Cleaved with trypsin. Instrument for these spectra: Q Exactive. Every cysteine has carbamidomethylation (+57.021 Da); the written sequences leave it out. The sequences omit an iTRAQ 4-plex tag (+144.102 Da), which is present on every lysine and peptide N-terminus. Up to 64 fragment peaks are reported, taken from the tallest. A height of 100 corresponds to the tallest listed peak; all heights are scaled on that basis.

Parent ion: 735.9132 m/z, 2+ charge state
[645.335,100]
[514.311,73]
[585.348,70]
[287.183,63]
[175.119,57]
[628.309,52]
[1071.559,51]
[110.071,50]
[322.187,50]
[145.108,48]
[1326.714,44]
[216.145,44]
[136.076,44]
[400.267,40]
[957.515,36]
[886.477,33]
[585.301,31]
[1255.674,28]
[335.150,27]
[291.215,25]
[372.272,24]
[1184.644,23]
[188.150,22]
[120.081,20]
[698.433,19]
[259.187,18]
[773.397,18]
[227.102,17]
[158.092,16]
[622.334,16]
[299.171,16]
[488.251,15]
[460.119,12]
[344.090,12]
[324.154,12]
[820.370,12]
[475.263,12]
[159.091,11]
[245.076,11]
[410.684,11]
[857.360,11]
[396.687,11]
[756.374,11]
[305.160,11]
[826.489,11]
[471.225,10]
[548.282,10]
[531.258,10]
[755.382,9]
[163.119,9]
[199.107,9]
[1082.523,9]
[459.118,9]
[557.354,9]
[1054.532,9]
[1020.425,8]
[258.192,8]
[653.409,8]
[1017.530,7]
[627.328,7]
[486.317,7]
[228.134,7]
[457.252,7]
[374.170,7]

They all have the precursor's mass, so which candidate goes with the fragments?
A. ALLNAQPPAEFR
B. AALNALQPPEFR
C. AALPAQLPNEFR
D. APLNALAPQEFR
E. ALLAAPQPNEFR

B, AALNALQPPEFR. A count of matched b and y ions gives 4 for A, 17 for B, 8 for C, 4 for D and 4 for E.

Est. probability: 99%
Assigned peaks: F immonium (120.081), cleaved tag (145.108), y1-NH3 (158.092), y1 (175.119), a1 (188.150), int(PE-CO) (199.107), b1 (216.145), int(PE) (227.102), int(LN) (228.134), a2 (259.187), b2 (287.183), int(ALN) (299.171), y2-NH3 (305.160), y2 (322.187), int(PPE) (324.154), a3 (372.272), int(PEF) (374.170), b3 (400.267), int(PPEF) (471.225), a4 (486.317), b4 (514.311), y4-NH3 (531.258), y4 (548.282), a5 (557.354), b5 (585.348), y5-H2O (627.328), y5-NH3 (628.309), y5 (645.335), b6 (698.433), y6-H2O (755.382), y6-NH3 (756.374), y6 (773.397), b7 (826.489), y7 (886.477), y8 (957.515), y9-NH3 (1054.532), y9 (1071.559), y10 (1184.644), y11 (1255.674)